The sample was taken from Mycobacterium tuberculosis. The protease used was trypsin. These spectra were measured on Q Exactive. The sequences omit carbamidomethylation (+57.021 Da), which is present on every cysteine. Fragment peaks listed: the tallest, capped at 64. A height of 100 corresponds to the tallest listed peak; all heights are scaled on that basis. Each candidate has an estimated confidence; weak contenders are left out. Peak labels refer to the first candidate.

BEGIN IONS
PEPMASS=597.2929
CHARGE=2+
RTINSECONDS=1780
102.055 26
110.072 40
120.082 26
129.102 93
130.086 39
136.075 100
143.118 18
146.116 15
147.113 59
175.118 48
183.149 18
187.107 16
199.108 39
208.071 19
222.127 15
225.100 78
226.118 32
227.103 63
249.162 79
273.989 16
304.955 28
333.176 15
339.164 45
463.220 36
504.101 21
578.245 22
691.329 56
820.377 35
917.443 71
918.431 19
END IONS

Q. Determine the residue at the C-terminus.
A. R = arginine.

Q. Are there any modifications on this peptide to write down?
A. No reportable modification.

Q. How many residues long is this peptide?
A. The peptide has 10 residues.

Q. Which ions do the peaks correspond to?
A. y1 +R (175.118); y4 +SSN (463.220); y5 +D (578.245); y6 +L (691.329); y7 +E (820.377); y8 +P (917.443); a2 (249.162); immonium E (102.055); immonium Y (136.075)

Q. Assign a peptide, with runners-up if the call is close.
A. YLPELDSSNR
Confidence: 0.99
Runners-up: n/a

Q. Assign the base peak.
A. m/z 136.075 is labelled immonium Y, which refers to the immonium ion of tyrosine.

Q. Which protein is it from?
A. DNA polymerase I (polA, P9WNU5), residues 799 to 808.